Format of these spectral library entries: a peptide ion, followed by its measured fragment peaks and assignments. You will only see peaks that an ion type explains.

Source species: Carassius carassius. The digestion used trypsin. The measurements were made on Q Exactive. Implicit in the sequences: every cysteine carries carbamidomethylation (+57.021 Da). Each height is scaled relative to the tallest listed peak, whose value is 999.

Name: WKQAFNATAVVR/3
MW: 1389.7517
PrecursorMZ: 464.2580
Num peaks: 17
158.094 40 b2++
159.092 199 imm W
175.119 220 y1
257.161 98 y2-NH3
272.161 19 internal TAV
274.187 134 y2
298.155 104 b2-NH3
373.256 363 y3
379.684 29 b6-NH3++
444.293 999 y4
497.247 82 b4-NH3
545.342 859 y5
598.367 48 y6-H2O
616.378 372 y6
712.409 104 y7-H2O
730.414 207 y7
829.396 41 b7-NH3
Posterior probability: 99%

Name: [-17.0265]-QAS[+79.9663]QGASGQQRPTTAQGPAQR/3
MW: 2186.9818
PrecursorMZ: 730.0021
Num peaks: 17
175.119 12 y1
380.155 108 b4-H3PO4
437.178 151 b5-H3PO4
508.212 19 b6-H3PO4
528.286 29 y5
535.153 84 b5
727.386 22 y7
782.898 22 y15-H2O++
783.392 61 y15-NH3++
847.423 55 y17-NH3++
1026.526 129 y10
1182.631 105 y11
1310.695 168 y12
1495.768 472 y14
1582.802 999 y15
1653.842 449 y16
1710.856 861 y17
Posterior probability: 85%
Lower-ranked matches: [-17.0265]-QASQGAS[+79.9663]GQQRPTTAQGPAQR	15%